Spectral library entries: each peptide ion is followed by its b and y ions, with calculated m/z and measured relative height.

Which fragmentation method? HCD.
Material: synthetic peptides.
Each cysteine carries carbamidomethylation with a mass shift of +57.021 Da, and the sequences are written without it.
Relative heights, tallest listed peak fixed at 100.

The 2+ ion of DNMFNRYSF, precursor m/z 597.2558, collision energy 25
(166.086, 100) = y1
(230.077, 49) = b2
(253.118, 26) = y2
(361.118, 13) = b3
(416.182, 4) = y3
(482.721, 6) = y7++
(572.283, 12) = y4
(686.326, 28) = y5
(833.394, 44) = y6
(941.393, 8) = b7
(964.435, 18) = y7

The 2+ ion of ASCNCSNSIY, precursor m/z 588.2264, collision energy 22
(182.081, 100) = y1
(295.165, 10) = y2
(583.272, 5) = y5
(593.181, 6) = b5
(794.256, 10) = b7
(881.288, 51) = b8
(994.372, 30) = b9

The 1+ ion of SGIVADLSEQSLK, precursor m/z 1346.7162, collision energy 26
(347.229, 6) = y3
(475.287, 58) = y4
(543.277, 23) = b6
(604.330, 38) = y5
(656.361, 30) = b7
(691.362, 66) = y6
(743.393, 21) = b8
(804.446, 100) = y7
(872.436, 16) = b9
(919.473, 44) = y8
(990.510, 42) = y9
(1000.495, 40) = b10
(1087.527, 43) = b11
(1089.579, 16) = y10
(1200.611, 20) = b12